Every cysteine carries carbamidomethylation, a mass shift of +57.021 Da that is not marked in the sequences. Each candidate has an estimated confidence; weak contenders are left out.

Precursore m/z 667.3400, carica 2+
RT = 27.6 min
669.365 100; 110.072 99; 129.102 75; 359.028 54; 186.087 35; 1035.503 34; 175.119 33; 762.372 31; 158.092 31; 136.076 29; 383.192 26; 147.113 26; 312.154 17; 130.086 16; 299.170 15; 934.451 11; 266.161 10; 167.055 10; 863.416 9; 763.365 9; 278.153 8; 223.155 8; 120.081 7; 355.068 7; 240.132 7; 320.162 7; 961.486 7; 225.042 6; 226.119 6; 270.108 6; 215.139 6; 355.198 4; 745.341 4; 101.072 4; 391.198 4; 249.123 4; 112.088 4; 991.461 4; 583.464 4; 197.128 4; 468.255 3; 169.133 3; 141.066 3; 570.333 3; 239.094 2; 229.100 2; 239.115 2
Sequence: NAITATPTQSSSR
Est. probability: 0.99
Modified residues: none
Neutral mass: 1332.665 Da
Peaks accounted for: y1 175.12 | y7 762.37 | y8 863.42 | y9 934.45 | y10 1035.50 | b2 186.09 | b3 299.17 | b7 669.37 | y7-17 745.34 | b4-17 383.19 | a2 158.09 | internal-IT-18 197.13 | internal-IT 215.14 | immonium Q 101.07 | immonium R-17 112.09

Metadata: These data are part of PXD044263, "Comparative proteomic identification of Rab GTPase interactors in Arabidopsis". Source organism: Arabidopsis thaliana. The digest was prepared with trypsin. Instrument of acquisition: Q Exactive.